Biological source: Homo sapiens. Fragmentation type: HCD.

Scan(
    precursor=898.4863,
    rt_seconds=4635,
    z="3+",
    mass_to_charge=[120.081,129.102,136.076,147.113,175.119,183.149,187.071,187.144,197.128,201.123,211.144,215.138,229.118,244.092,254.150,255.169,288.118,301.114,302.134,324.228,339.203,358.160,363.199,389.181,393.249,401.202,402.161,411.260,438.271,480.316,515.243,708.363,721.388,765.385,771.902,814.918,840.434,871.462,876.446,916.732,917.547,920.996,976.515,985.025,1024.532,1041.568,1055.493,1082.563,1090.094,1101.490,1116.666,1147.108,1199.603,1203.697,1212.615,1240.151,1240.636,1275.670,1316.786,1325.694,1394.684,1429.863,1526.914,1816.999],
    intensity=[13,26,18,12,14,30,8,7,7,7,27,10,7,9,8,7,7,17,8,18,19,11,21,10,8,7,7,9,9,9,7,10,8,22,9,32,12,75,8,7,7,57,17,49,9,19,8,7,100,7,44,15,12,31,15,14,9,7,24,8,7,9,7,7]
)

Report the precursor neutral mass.
M = (m/z − 1.00728) × 3 = 2692.437 Da.

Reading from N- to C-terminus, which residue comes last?
The residue is arginine (R).

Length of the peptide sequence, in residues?
Number of residues: 25.

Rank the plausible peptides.
LTGENPLQVLVNAIINSGPREDSTR
Estimated confidence: 99%

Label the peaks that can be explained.
y1 (175.119) | y3 (363.199) | y13^2 (708.363) | y14^2 (765.385) | y15^2 (814.918) | y16^2 (871.462) | y17^2 (920.996) | y18^2 (985.025) | y19^2 (1041.568) | y20^2 (1090.094) | y21^2 (1147.108) | y23^2 (1240.151) | b2 (215.138) | b4 (401.202) | b5 (515.243) | y10-NH3 (1101.490) | y18-NH3^2 (976.515) | b2-H2O (197.128) | b3-H2O (254.150) | a2 (187.144) | int PL-CO (183.149) | int GE (187.071) | int PL (211.144) | int EN (244.092) | int TGE (288.118) | int GEN (301.114) | int PLQ (339.203) | int TGEN (402.161) | int PLQV (438.271)